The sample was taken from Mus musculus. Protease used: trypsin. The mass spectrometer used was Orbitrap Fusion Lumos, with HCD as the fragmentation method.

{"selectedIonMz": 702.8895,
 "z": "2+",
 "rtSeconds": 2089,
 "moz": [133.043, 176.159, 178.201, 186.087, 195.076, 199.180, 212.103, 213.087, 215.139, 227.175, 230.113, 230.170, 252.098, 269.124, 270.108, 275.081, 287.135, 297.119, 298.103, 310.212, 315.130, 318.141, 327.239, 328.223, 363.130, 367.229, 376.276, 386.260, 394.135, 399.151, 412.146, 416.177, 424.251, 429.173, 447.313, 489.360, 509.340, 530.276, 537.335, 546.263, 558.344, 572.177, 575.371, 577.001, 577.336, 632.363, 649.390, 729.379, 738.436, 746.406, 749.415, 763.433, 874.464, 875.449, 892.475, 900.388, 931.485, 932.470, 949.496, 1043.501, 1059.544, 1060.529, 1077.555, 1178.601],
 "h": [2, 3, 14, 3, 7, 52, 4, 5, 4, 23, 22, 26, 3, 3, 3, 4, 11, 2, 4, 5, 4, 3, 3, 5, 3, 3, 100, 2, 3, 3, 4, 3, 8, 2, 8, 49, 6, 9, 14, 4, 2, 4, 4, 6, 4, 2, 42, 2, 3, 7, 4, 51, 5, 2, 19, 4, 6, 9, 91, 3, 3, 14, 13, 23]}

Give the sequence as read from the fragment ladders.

The neutral mass calculated from the precursor m/z 702.8895 and charge 2+ is 1403.764 Da.

y series, read from the C-terminus, starting from water plus a proton (19.018):
y1 376.276: +357.258 = K(+229.16)
y2 489.360: +113.084 = L/I
y3 649.390: +160.030 = C(+57.02)
y4 763.433: +114.043 = N
y5 892.475: +129.042 = E
y6 949.496: +57.021 = G
y7 1077.555: +128.059 = Q
y8 1178.601: +101.046 = T
What is left from the last y ion to MH+: 226.17 = a gap consistent with L/I + L/I

The b ions, taken from the N-terminus, build up from a proton (1.007):
b2 227.175: +226.168 = a gap consistent with L/I + L/I
b3 328.223: +101.048 = T

Reading, N- to C-terminus: [gap 226.168]TQGENC[Carbamidomethyl]LK[TMT6plex] (unresolved stretches are given as masses). Mass does not tell L from I, so L stands for either.

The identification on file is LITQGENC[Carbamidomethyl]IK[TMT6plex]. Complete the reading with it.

The gap of 226.168 is LI, calculated 226.168.
Total: 1403.765 Da calculated, 1403.764 Da from the precursor.

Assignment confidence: 0.99
Labelled peaks: 376.28 y1; 489.36 y2; 649.39 y3; 763.43 y4; 892.48 y5; 949.50 y6; 1077.56 y7; 1178.60 y8; 227.18 b2; 328.22 b3; 632.36 y3-NH3; 746.41 y4-NH3; 874.46 y5-H2O; 875.45 y5-NH3; 931.49 y6-H2O; 932.47 y6-NH3; 1059.54 y7-H2O; 1060.53 y7-NH3; 530.28 y7-H2O(2+); 310.21 b3-H2O; 199.18 a2; 186.09 int. QG; 212.10 int. TQ-H2O; 215.14 int. IT; 230.11 int. TQ; 269.12 int. TQG-H2O; 275.08 int. NC[Carbamidomethyl]; 287.14 int. TQG; 297.12 int. QGE-H2O; 315.13 int. QGE; 416.18 int. TQGE; 429.17 int. QGEN; 133.04 immonium C(cam); 230.17 cleaved tag